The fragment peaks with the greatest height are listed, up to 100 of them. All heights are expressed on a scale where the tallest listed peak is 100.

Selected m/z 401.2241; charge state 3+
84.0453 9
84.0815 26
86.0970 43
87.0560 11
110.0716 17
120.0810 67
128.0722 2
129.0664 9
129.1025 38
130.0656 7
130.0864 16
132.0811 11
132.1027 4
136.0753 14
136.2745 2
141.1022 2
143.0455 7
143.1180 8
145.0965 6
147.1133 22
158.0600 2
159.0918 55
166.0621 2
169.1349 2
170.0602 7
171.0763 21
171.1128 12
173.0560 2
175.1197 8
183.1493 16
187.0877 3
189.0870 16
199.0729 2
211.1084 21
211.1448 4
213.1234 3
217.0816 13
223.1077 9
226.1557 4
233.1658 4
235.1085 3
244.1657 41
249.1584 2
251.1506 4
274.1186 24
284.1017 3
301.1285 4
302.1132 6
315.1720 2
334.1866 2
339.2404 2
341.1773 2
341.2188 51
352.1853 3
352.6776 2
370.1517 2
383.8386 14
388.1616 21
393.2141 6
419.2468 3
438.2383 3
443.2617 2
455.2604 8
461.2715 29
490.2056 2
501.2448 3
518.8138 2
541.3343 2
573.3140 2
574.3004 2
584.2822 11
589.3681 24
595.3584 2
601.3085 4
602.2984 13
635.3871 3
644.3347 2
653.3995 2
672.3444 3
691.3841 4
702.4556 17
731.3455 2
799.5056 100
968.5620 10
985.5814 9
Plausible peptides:
- TDWPLKGGSIK - 0.99
PTMs: none | Chemical formula: C55H88N14O16 | Calculated mass: 1200.6503 Da | Precursor error: +0.2 ppm | Protein match: Copper acquisition factor BIM1-like domain-containing protein (SMACR_00537, A0A8S8ZZJ9) | Residues: 59-69 | Protein's organism: Sordaria macrospora | Measured neutral mass: 1200.650 Da
Annotated peaks: 84.08 [Imm-K-NH3], 86.10 [Imm-L/I], 129.10 [y1-H2O], 130.09 [y1-NH3], 147.11 [y1], 159.09 [Imm-W], 189.09 [a2], 199.07 [b2-H2O], 217.08 [b2], 339.24 [int PLK], 443.26 [y5-H2O], 461.27 [y5], 589.37 [y6], 702.46 [y7], 799.51 [y8], 968.56 [y9-NH3], 985.58 [y9]

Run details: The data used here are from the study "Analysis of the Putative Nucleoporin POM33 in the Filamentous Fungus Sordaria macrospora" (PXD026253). Species sampled: Sordaria macrospora. Recorded for this sample: material: mycelium; medium: biomalt maize medium (BMM), liquid; time: 3 days growth; extract: anti-TagRFP-T pulldown, in-gel tryptic digest. Digestion enzyme: trypsin. Data were collected on Q Exactive HF. These are deconvoluted peaks, so an ion of higher charge, the precursor included, can appear at its 1+ m/z.